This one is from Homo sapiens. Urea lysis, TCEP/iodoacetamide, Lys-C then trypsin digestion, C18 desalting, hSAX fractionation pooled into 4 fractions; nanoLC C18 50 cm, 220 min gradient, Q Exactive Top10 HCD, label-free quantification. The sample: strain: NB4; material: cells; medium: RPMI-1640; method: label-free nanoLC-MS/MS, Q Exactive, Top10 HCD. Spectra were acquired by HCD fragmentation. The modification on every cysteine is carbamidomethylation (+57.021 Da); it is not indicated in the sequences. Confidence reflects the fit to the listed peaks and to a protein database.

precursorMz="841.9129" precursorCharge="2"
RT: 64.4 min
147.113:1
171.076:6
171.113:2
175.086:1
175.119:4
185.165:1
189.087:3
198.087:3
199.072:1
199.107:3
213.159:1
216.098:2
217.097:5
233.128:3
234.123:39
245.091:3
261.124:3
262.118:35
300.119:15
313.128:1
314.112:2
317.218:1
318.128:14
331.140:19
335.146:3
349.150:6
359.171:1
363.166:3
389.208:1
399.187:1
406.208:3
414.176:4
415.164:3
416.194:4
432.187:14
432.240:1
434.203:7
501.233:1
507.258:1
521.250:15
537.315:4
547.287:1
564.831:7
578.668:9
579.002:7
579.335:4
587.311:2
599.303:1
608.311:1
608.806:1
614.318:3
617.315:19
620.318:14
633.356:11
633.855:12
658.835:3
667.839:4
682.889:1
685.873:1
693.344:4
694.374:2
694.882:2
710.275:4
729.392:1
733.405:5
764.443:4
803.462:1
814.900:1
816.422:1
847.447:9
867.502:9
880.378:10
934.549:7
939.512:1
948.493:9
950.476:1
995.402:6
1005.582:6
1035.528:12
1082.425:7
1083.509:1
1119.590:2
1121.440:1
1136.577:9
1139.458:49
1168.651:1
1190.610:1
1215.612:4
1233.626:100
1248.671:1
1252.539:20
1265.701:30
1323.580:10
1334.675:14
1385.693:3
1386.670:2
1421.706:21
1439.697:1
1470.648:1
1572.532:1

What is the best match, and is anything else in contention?
NFSTPTSTNIVSVCR
Match confidence: very high

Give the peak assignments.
{"y1": 175.12, "y2": 335.15, "y4": 521.25, "y5": 620.32, "y6": 733.41, "y7": 847.45, "y8": 948.49, "y9": 1035.53, "y10": 1136.58, "y11": 1233.63, "y11++": 617.32, "y12": 1334.68, "y12++": 667.84, "y13": 1421.71, "b2": 262.12, "b3": 349.15, "y11-H2O": 1215.61, "y11-H2O++": 608.31, "y11-NH3++": 608.81, "y12-H2O++": 658.84, "b2-NH3": 245.09, "b3-H2O": 331.14, "b4-H2O": 432.19, "a2": 234.12, "internal ST-H2O": 171.08, "internal TP-CO": 171.11, "internal IV-CO": 185.17, "internal ST": 189.09, "internal TN-H2O": 198.09, "internal TP": 199.11, "internal IV": 213.16, "internal TN": 216.10, "internal PTSTN": 501.23, "internal PTSTNI": 614.32}

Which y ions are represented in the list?
y1, y2, y4, y5, y6, y7, y8, y9, y10, y11, y12 and y13.